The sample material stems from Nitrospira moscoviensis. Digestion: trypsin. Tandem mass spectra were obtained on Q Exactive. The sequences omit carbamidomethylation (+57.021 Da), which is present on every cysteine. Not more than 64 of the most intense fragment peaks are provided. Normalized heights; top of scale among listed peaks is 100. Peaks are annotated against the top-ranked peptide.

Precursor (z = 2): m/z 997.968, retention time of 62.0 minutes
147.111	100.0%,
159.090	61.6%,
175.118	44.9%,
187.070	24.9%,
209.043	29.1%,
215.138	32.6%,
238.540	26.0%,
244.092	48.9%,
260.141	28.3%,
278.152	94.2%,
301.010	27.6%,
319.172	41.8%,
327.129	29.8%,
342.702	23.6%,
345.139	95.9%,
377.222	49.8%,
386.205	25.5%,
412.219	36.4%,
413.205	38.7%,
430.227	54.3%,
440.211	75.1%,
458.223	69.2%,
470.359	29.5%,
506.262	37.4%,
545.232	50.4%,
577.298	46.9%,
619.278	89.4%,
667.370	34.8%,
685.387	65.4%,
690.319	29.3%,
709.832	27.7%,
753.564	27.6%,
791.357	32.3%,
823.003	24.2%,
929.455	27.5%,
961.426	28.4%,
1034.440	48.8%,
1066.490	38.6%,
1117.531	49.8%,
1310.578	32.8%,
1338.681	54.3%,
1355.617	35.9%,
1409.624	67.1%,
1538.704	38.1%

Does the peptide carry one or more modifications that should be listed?
Modifications to report: none.

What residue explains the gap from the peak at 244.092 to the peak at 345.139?
A gap of 101.047 fits threonine (T), residue mass 101.048.

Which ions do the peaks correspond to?
y1 at 147.11; Imm-W at 159.09; int. DA at 187.07; int. TL at 215.14; b3 at 244.09; y2-H2O at 260.14; y2 at 278.15; b4-H2O at 327.13; b4 at 345.14; y3 at 377.22; a5 at 430.23; b5-H2O at 440.21; b5 at 458.22; y4 at 506.26; y5 at 577.30; b7-H2O at 667.37; b7 at 685.39; b13++ at 709.83; b9 at 929.46; y9 at 1066.49; b11 at 1117.53; y12 at 1409.62

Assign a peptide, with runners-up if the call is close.
AGDTLKVEDSTWDAEVMK
P(correct): 99%

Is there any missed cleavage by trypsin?
Yes, 1: after K6.

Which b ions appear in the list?
b3, b4, b5, b7, b9, b11 and b13.